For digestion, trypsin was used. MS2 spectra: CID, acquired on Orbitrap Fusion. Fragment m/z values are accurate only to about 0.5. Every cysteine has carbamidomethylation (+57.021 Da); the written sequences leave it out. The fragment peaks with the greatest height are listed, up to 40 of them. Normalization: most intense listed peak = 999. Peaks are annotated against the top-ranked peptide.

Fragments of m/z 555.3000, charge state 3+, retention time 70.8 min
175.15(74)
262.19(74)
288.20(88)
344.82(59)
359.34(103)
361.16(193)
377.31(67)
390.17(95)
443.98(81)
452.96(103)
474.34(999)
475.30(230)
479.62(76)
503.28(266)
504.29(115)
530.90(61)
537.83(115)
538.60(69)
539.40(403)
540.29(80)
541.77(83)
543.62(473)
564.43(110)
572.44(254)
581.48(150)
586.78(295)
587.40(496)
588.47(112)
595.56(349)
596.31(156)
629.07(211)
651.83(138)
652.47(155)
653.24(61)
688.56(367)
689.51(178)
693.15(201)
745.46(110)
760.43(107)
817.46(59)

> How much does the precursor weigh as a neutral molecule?
With 1.00728 as the proton mass, (m/z − 1.00728) × 3 = 1662.878 Da.

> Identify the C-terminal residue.
That is arginine (R).

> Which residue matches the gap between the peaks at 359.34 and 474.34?
Difference 115.00, in line with aspartate (D) (residue mass 115.03).

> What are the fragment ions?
[(175.15, "y1"), (288.20, "y2"), (359.34, "y3"), (474.34, "y4"), (587.40, "y5"), (688.56, "y6"), (344.82, "y6++"), (817.46, "y7"), (452.96, "y8++"), (581.48, "y11++"), (262.19, "b2"), (390.17, "b3"), (503.28, "b4"), (760.43, "b7"), (539.40, "b10++"), (595.56, "b11++"), (745.46, "b14++"), (443.98, "y8-H2O++"), (572.44, "y11-H2O++"), (629.07, "y12-H2O++"), (693.15, "y13-H2O++"), (475.30, "y4 isotope"), (504.29, "b4 isotope"), (588.47, "y5 isotope"), (689.51, "y6 isotope")]

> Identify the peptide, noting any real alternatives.
FNQIGSLSETLDAIR
Chance of being right: 99%
Other candidates: -

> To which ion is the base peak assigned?
The signal at m/z 474.34 is annotated y4: the last 4 residues (DAIR), charge 1+.

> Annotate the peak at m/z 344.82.
m/z 344.82 is due to y6++, that is, the last 6 residues (TLDAIR), charge 2+.

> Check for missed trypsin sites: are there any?
Missed sites: 0.

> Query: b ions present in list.
b2, b3, b4, b7, b10, b11 and b14.